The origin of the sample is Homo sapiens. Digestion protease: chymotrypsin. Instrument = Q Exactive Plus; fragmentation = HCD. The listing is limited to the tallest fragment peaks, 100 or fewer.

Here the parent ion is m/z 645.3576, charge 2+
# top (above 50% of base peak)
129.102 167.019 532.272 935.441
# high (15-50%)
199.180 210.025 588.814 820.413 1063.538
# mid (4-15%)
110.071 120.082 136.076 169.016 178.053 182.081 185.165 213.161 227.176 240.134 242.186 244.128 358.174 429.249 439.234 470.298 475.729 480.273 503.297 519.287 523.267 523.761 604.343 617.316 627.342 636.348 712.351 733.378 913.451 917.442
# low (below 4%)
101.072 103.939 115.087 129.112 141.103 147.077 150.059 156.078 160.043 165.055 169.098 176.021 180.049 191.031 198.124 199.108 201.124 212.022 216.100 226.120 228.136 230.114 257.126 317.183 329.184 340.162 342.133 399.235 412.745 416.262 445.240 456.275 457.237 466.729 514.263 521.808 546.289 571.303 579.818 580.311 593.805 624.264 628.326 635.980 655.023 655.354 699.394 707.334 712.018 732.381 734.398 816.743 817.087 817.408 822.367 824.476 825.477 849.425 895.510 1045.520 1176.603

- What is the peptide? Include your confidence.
  LLKDSETSQRL (prob. 99%)

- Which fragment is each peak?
  101.072 (immonium Q); 129.112 (immonium R); 199.180 (a2); 216.100 (internal-SQ); 227.176 (b2); 242.186 (internal-LK); 244.128 (internal-KD); 399.235 (y3-NH3); 416.262 (y3); 470.298 (b4); 503.297 (y4); 523.267 (y9-H2O^2+); 523.761 (y9-NH3^2+); 532.272 (y9^2+); 571.303 (b10-NH3^2+); 579.818 (b10^2+); 580.311 (y10-NH3^2+); 588.814 (y10^2+); 604.343 (y5); 636.348 (precursor-H2O^2+); 733.378 (y6); 820.413 (y7); 917.442 (y8-H2O); 935.441 (y8); 1045.520 (y9-H2O); 1063.538 (y9)

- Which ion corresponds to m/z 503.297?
  It is y4 at m/z 503.297: the last 4 residues (SQRL), charge 1+.

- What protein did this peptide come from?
  Serine hydroxymethyltransferase, mitochondrial (SHMT2, P34897), residues 472 to 482.

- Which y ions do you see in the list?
  y3, y4, y5, y6, y7, y8, y9 and y10.

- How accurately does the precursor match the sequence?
  Calc. m/z 645.3566, error +1.5 ppm.